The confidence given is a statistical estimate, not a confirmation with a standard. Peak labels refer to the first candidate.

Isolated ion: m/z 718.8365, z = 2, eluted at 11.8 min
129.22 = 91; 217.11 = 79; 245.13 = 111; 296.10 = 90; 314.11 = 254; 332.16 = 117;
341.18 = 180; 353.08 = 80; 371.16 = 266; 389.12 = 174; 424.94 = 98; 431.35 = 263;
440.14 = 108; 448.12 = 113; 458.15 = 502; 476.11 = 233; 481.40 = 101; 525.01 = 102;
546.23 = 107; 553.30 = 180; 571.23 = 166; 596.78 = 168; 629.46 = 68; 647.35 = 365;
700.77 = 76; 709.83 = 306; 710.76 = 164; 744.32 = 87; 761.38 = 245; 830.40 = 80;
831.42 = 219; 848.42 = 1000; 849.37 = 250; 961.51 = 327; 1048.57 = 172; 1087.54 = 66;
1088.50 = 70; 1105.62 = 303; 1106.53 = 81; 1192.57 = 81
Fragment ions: a2 = 217.11; b2 = 245.13; b3-H2O = 314.11; b3 = 332.16; b4-H2O = 371.16; b4 = 389.12; y7++ = 424.94; y3 = 431.35; a5 = 448.12; b5-H2O = 458.15; b5 = 476.11; y8++ = 481.40; y9++ = 525.01; y4 = 546.23; y10++ = 553.30; b6-H2O = 571.23; y11++ = 596.78; y5-H2O = 629.46; y5 = 647.35; parent-H2O++ = 709.83; y6-NH3 = 744.32; y6 = 761.38; y7-H2O = 830.40; y7-NH3 = 831.42; y7 = 848.42; y7 13C = 849.37; y8 = 961.51; y9 = 1048.57; y10-H2O = 1087.54; y10-NH3 = 1088.50; y10 = 1105.62; y10 13C = 1106.53; y11 = 1192.57
Top candidate: (fo)-DTSGSISNTDRQK (90%)
Mods: formylation on the N-terminus
Molecular formula: C55H93N19O26
Theoretical neutral mass: 1435.6539 Da
Precursor mass error: +3.2 ppm
Share of listed intensity explained: 90%
Backbone bonds with an ion: 9 of 12
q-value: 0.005

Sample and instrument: The sample was taken from Sus scrofa domesticus. Digestion protease: trypsin. The experiment used HCD for fragmentation. Fragment masses are of low resolution, good to about 0.5 m/z.